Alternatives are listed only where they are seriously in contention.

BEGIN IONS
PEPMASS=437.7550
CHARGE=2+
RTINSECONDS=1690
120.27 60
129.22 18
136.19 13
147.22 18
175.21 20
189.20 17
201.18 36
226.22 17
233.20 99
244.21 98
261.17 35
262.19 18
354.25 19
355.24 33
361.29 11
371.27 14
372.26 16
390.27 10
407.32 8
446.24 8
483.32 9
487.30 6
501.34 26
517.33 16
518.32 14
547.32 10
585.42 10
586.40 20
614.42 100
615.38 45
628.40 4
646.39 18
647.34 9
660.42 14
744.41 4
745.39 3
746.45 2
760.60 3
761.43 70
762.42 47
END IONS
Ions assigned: immonium F = 120.27, y1-H2O = 129.22, y1 = 147.22, y2-H2O = 226.22, a2 = 233.20, y2 = 244.21, b2 = 261.17, y3-H2O = 354.25, y3-NH3 = 355.24, y3 = 372.26, y4-H2O = 483.32, y4 = 501.34, y5 = 614.42, y5 M+1 = 615.38, y6-NH3 = 744.41, y6 = 761.43
Rank 1: IFLEQPK (prob. 99%)
Elemental formula: C42H67N9O11
Calculated monoisotopic mass: 873.4960 Da
Intensity explained: 67%
Backbone bonds with an ion: 6 of 6
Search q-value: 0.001
Protein: Centrosome-associated protein ALMS1 (Alms1, Q8K4E0)
Residues: 2059-2065
Order taken from the database: none

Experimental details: The sample derives from Mus musculus. Sample details: strain: TX1072 female embryonic stem cell line or derived clone; material: embryonic stem cell nuclear extract; extract: anti-FLAG immunoprecipitation, on-bead digest. Proteolysis was carried out with trypsin. For these measurements the instrument was Orbitrap Fusion and fragmentation was done by HCD. Expect fragment mass errors of up to 0.5 m/z.